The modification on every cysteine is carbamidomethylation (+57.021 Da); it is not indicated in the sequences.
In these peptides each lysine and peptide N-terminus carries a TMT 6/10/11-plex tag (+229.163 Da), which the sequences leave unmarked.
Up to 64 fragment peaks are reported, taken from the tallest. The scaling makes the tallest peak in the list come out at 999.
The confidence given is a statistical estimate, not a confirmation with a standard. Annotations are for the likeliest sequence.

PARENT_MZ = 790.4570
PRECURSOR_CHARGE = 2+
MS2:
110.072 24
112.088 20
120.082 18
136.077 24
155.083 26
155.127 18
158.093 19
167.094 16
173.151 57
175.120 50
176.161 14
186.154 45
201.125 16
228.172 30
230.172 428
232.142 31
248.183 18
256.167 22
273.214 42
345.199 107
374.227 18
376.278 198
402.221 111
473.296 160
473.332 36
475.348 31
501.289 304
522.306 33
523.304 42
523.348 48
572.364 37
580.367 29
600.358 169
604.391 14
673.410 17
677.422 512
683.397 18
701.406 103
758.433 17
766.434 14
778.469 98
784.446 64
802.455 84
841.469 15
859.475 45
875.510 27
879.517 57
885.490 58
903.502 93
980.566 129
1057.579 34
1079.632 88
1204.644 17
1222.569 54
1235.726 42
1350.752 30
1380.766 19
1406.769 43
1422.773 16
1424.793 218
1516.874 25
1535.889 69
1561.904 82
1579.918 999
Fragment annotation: y1 = 376.28 | y2 = 523.35 | y3 = 580.37 | y4 = 677.42 | y5 = 778.47 | y6 = 879.52 | y7 = 980.57 | y8 = 1079.63 | y10 = 1235.73 | b1 = 345.20 | b2 = 402.22 | b3 = 501.29 | b4 = 600.36 | b5 = 701.41 | b6 = 802.46 | b7 = 903.50 | b9 = 1057.58 | b10 = 1204.64 | b5-H2O = 683.40 | b6-H2O = 784.45 | b7-H2O = 885.49 | a2 = 374.23 | a3 = 473.30 | a4 = 572.36 | a5 = 673.41 | a7 = 875.51 | p = 1579.92 | PG internal = 155.08 | VT internal = 201.13 | GVV internal = 256.17 | imm F = 120.08 | cleaved tag = 230.17
Best match: DGVVTTTPGFK (confidence 99%)
Formula: C66[13C]8H120N14[15N]2O21
Theoretical neutral mass: 1578.9023 Da
Intensity explained: 77%
Backbone bonds with an ion: 10 of 10
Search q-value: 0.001
Order taken from the database: none

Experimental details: The biological material was derived from Cupriavidus necator H16. Enzyme: trypsin. Instrument for these spectra: Q Exactive. Processing: isotope clusters collapsed and converted to charge 1; other peaks left as measured.